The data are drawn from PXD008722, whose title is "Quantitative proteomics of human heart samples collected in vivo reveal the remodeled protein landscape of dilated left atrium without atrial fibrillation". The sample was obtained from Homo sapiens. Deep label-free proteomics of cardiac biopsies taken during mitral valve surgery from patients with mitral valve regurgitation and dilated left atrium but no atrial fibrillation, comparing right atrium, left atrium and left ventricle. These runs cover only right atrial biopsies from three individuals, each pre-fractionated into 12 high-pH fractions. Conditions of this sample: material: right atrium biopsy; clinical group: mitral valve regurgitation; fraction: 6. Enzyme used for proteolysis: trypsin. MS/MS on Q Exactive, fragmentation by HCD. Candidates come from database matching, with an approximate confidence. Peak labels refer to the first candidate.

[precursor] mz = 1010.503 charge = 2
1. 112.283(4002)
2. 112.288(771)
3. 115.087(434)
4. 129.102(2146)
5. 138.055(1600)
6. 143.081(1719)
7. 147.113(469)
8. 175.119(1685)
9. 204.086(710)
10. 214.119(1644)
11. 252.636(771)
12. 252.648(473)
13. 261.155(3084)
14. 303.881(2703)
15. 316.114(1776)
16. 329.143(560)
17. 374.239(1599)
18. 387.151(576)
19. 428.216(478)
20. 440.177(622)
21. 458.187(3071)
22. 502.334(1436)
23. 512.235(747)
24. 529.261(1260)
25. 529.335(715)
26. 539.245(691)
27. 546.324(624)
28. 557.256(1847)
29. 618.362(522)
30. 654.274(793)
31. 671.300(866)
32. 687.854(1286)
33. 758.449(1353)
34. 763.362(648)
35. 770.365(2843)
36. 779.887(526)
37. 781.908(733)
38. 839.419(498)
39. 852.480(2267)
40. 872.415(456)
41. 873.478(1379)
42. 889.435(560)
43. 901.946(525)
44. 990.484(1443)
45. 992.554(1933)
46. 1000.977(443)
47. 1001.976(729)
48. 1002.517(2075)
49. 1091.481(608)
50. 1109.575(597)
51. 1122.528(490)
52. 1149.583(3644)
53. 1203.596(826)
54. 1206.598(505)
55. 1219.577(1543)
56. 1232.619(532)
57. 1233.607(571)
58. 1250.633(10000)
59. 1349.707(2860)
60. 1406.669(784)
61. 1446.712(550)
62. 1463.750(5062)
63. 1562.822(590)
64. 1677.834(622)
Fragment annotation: 147.113 = y1; 261.155 = y2; 374.239 = y3; 502.334 = y4; 758.449 = y6; 873.478 = y7; 1002.517 = y8; 1149.583 = y9; 1250.633 = y10; 1349.707 = y11; 1463.750 = y12; 1562.822 = y13; 781.908 = y13^2; 1677.834 = y14; 839.419 = y14^2; 143.081 = b2; 214.119 = b3; 458.187 = b5; 557.256 = b6; 671.300 = b7; 770.365 = b8; 129.102 = y1-18; 1232.619 = y10-18; 1233.607 = y10-17; 1446.712 = y12-17; 440.177 = b5-18; 539.245 = b6-18; 654.274 = b7-17; 115.087 = a2; 529.261 = a6; 1001.976 = p-17^2; 316.114 = int(AED); 329.143 = int(DVN); 387.151 = int(AAED); 428.216 = int(DVNV)
Putative peptide: AAAEDVNVTFEDQQKINK
Reliability: secure
Modifications: none | Explained intensity: 66% | Backbone bonds with an ion: 15 of 17 | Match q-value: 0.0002 | From protein: Prefoldin subunit 4 (PFDN4, Q9NQP4) | Protein's organism: Homo sapiens | Measured neutral mass: 2018.991 Da